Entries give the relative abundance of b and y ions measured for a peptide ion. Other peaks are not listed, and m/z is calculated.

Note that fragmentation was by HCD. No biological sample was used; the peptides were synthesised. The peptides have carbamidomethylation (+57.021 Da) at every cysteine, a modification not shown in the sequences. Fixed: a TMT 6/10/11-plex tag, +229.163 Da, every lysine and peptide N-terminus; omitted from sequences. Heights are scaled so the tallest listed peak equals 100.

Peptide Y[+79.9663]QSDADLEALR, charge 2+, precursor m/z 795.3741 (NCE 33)
175.12	66	y(1)
288.20	7	y(2)
359.24	45	y(3)
473.20	25	b(1)
488.28	8	y(4)
601.26	13	b(2)
601.37	100	y(5)
688.29	4	b(3)
716.39	7	y(6)
803.32	65	b(4)
874.35	10	b(5)
902.46	5	y(8)
989.38	73	b(6)
1102.47	10	b(7)
1117.55	8	y(10)
1231.51	14	b(8)
1302.55	9	b(9)
1415.63	10	b(10)

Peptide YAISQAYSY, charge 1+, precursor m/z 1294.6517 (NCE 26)
393.23	14	b(1)
464.27	28	b(2)
577.35	60	b(3)
664.39	29	b(4)
792.45	57	b(5)
863.48	100	b(6)
902.43	2	y(8)
1026.55	95	b(7)
1113.58	59	b(8)

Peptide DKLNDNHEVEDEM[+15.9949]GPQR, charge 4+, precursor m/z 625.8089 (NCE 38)
175.12	10	y(1)
303.18	1	y(2)
345.20	8	b(1)
351.73	5	b(2)^2
400.23	4	y(3)
408.27	4	b(3)^2
432.58	10	b(7)^3
457.25	14	y(4)
465.29	8	b(4)^2
475.59	12	b(8)^3
508.61	2	b(9)^3
522.81	80	b(5)^2
579.83	100	b(6)^2
589.97	3	b(11)^3
604.29	2	y(5)
648.36	10	b(7)^2
712.88	4	b(8)^2
733.33	3	y(6)
762.41	1	b(9)^2
848.36	2	y(7)
884.45	1	b(11)^2
977.40	4	y(8)
1044.61	2	b(5)
1076.47	3	y(9)
1158.65	4	b(6)
1205.51	1	y(10)

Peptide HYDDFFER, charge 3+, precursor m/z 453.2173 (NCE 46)
175.12	69	y(1)
184.12	20	b(1)^2
226.12	6	y(3)^2
265.65	1	b(2)^2
304.16	18	y(2)
323.16	12	b(3)^2
367.23	100	b(1)
380.68	4	b(4)^2
451.23	24	y(3)
530.29	4	b(2)
598.30	17	y(4)
645.32	8	b(3)
713.33	6	y(5)
760.35	7	b(4)
828.35	3	y(6)

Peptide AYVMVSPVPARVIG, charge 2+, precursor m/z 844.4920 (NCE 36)
189.12	7	y(2)
301.21	100	b(1)
444.29	8	y(4)
464.27	92	b(2)
563.34	90	b(3)
612.38	30	y(6)
694.38	91	b(4)
700.90	56	b(11)^2
711.45	10	y(7)
750.43	17	b(12)^2
793.45	50	b(5)
806.98	38	b(13)^2
808.50	57	y(8)
880.48	57	b(6)
895.54	68	y(9)
994.60	46	y(10)
1076.60	42	b(8)
1125.64	70	y(11)
1224.71	42	y(12)
1387.78	37	y(13)

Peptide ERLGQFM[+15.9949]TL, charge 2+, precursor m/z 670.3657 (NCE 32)
132.10	16	y(1)
233.15	77	y(2)
343.21	16	b(4)^2
359.21	23	b(1)
380.18	16	y(3)
407.24	35	b(5)^2
480.78	73	b(6)^2
515.31	14	b(2)
527.25	6	y(4)
554.29	100	b(7)^2
604.82	69	b(8)^2
628.40	11	b(3)
685.42	16	b(4)
813.48	26	b(5)
960.55	24	b(6)
981.52	9	y(8)
1107.58	11	b(7)

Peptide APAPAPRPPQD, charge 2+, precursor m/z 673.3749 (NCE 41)
262.10	4	y(2)
301.21	65	b(1)
359.16	19	y(3)
398.26	9	b(2)
445.77	4	b(7)^2
456.21	81	y(4)
469.30	24	b(3)
566.35	3	b(4)
637.39	24	b(5)
709.36	23	y(6)
734.44	3	b(6)
780.40	5	y(7)
877.45	39	y(8)
948.49	11	y(9)
1045.54	100	y(10)

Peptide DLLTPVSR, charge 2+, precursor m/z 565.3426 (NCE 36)
175.12	48	y(1)
262.15	7	y(2)
345.20	44	b(1)
458.27	45	y(4)
559.32	14	y(5)
571.37	42	b(3)
672.40	100	y(6)
769.47	1	b(5)
785.49	53	y(7)
868.53	19	b(6)
955.57	13	b(7)

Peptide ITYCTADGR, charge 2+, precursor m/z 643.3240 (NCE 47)
175.12	25	y(1)
232.14	100	y(2)
343.25	20	b(1)
347.17	6	y(3)
418.20	3	y(4)
444.30	22	b(2)
519.25	3	y(5)
607.37	9	b(3)
679.28	2	y(6)
767.40	5	b(4)
842.35	2	y(7)
868.44	1	b(5)
943.39	2	y(8)

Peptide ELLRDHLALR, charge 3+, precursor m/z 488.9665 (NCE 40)
175.12	100	y(1)
288.20	9	y(2)
305.20	6	y(5)^2
359.21	50	b(1)
362.71	2	y(6)^2
371.24	9	b(4)^2
428.76	37	b(5)^2
472.32	35	y(4)
497.29	41	b(6)^2
553.83	28	b(7)^2
585.38	14	b(3)
589.35	20	b(8)^2
609.38	43	y(5)
645.89	6	b(9)^2
724.41	17	y(6)
993.57	3	b(6)
1106.65	2	b(7)